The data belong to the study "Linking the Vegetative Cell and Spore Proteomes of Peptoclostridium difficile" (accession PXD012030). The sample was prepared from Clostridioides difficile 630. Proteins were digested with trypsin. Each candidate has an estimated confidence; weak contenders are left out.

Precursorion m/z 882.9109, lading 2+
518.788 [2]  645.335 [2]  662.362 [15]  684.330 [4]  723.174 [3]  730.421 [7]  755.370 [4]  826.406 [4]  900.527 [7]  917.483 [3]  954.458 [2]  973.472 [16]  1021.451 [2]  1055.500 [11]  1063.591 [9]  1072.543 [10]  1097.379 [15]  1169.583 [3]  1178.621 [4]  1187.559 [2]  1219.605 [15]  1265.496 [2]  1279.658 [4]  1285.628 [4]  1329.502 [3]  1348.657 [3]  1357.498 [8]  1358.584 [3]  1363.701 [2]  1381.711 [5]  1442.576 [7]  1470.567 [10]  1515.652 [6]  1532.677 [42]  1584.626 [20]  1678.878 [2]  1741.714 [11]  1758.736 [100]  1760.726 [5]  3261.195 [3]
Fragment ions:
y6: 684.330
y7: 755.370
y8: 826.406
y9: 973.472
y10: 1072.543
y11: 1219.605
y12: 1348.657
Likeliest peptide: TEDAEFVFAAYGTTSR
Confidence: 0.90
Close rivals: none found
Elemental formula: C78H113N19O28; Calculated mass: 1763.8002 Da; Precursor error: +4.0 ppm; Matched intensity: 15%; Backbone bonds with an ion: 7 of 15; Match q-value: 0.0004; Protein: Ferredoxin/flavodoxin oxidoreductase,alpha subunit (CD630_01160, Q18CK8); Neutral mass: 1763.807 Da; Order not shown by the fragments: T1-A4, Y11-R16